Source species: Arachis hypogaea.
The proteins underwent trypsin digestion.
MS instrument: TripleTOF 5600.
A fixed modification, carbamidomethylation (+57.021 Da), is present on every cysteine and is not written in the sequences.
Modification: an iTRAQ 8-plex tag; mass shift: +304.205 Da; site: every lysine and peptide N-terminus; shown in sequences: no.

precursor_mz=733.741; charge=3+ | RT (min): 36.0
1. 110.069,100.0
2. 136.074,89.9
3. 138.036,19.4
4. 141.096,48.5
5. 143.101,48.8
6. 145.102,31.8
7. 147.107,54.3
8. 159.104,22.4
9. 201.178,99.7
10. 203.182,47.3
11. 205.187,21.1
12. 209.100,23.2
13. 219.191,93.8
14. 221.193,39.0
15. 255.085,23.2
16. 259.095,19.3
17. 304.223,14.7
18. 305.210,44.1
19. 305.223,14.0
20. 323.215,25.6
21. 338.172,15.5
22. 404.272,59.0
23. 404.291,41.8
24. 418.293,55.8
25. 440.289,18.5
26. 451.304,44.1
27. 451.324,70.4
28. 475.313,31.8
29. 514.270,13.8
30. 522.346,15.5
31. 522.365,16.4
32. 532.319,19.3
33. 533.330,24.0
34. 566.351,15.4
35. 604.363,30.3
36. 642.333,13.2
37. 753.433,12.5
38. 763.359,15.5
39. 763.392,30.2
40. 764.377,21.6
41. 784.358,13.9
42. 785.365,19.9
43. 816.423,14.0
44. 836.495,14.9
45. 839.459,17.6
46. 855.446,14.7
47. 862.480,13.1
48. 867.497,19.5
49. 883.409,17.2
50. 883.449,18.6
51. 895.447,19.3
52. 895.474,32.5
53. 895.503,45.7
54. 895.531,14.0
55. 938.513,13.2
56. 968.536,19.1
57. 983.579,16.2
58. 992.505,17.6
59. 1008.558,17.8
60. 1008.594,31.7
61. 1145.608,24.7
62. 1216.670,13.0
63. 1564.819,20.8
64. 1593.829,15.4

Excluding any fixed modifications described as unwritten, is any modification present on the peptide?
No, none to report.

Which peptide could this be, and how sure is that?
VAEQYIHAFSNIAK
Certainty: 99%

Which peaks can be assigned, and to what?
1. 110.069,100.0 [imm(H)]
2. 136.074,89.9 [imm(Y)]
3. 138.036,19.4 [none]
4. 141.096,48.5 [none]
5. 143.101,48.8 [none]
6. 145.102,31.8 [none]
7. 147.107,54.3 [none]
8. 159.104,22.4 [none]
9. 201.178,99.7 [none]
10. 203.182,47.3 [none]
11. 205.187,21.1 [none]
12. 209.100,23.2 [none]
13. 219.191,93.8 [none]
14. 221.193,39.0 [none]
15. 255.085,23.2 [none]
16. 259.095,19.3 [none]
17. 304.223,14.7 [none]
18. 305.210,44.1 [tag ion]
19. 305.223,14.0 [none]
20. 323.215,25.6 [none]
21. 338.172,15.5 [none]
22. 404.272,59.0 [none]
23. 404.291,41.8 [none]
24. 418.293,55.8 [none]
25. 440.289,18.5 [none]
26. 451.304,44.1 [none]
27. 451.324,70.4 [y1]
28. 475.313,31.8 [b2]
29. 514.270,13.8 [none]
30. 522.346,15.5 [y2]
31. 522.365,16.4 [none]
32. 532.319,19.3 [none]
33. 533.330,24.0 [none]
34. 566.351,15.4 [none]
35. 604.363,30.3 [b3]
36. 642.333,13.2 [none]
37. 753.433,12.5 [none]
38. 763.359,15.5 [none]
39. 763.392,30.2 [none]
40. 764.377,21.6 [none]
41. 784.358,13.9 [none]
42. 785.365,19.9 [none]
43. 816.423,14.0 [none]
44. 836.495,14.9 [none]
45. 839.459,17.6 [b12^2]
46. 855.446,14.7 [none]
47. 862.480,13.1 [none]
48. 867.497,19.5 [none]
49. 883.409,17.2 [none]
50. 883.449,18.6 [none]
51. 895.447,19.3 [none]
52. 895.474,32.5 [b5]
53. 895.503,45.7 [none]
54. 895.531,14.0 [none]
55. 938.513,13.2 [none]
56. 968.536,19.1 [none]
57. 983.579,16.2 [y6]
58. 992.505,17.6 [none]
59. 1008.558,17.8 [b6]
60. 1008.594,31.7 [none]
61. 1145.608,24.7 [b7]
62. 1216.670,13.0 [b8]
63. 1564.819,20.8 [b11]
64. 1593.829,15.4 [none]

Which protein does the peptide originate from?
Band 7 domain-containing protein (Ahy_A02g009817, A0A445EIG7), residues 314 to 327; it is shared, with other genes numbering 3.

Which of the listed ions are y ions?
y1, y2 and y6.